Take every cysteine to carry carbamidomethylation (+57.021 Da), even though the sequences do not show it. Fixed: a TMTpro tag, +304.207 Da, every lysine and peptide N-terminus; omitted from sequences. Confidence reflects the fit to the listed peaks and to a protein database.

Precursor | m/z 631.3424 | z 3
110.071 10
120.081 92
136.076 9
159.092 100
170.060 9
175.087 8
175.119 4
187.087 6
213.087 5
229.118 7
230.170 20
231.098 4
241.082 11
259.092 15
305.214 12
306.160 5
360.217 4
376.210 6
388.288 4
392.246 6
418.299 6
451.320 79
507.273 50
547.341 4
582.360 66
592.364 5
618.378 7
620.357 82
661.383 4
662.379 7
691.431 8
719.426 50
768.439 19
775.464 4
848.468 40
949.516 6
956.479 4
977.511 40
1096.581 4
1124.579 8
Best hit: SDLVEEFWMK
Conf.: 99%
Mods: only the fixed ones
Chemical formula: C75[13C]14H136N14[15N]4O24S
Precursor mass error: +0.4 ppm
Intensity explained: 86%
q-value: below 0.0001
From protein: [F-actin]-monooxygenase MICAL3 (MICAL3, Q7RTP6)
Protein positions: 1321-1330
Neutral mass: 1891.005 Da
Residues the ladder does not order: none
Fragment assignments: immonium F = 120.081 | immonium W = 159.092 | internal-DL = 229.118 | internal-EE-CO = 231.098 | internal-EE-H2O = 241.082 | internal-EE = 259.092 | tag ion = 305.214 | y3-NH3++ = 376.210 | b1 = 392.246 | y1 = 451.320 | b2 = 507.273 | y2 = 582.360 | a3 = 592.364 | b3 = 620.357 | a4 = 691.431 | b4 = 719.426 | y3 = 768.439 | b5 = 848.468 | a6 = 949.516 | b6 = 977.511 | a7 = 1096.581 | b7 = 1124.579

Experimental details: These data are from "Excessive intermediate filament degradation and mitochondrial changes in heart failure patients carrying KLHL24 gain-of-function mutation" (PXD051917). Sample from Homo sapiens. The proteins had been digested by trypsin. Spectra from Orbitrap Exploris 480, fragmentation method HCD.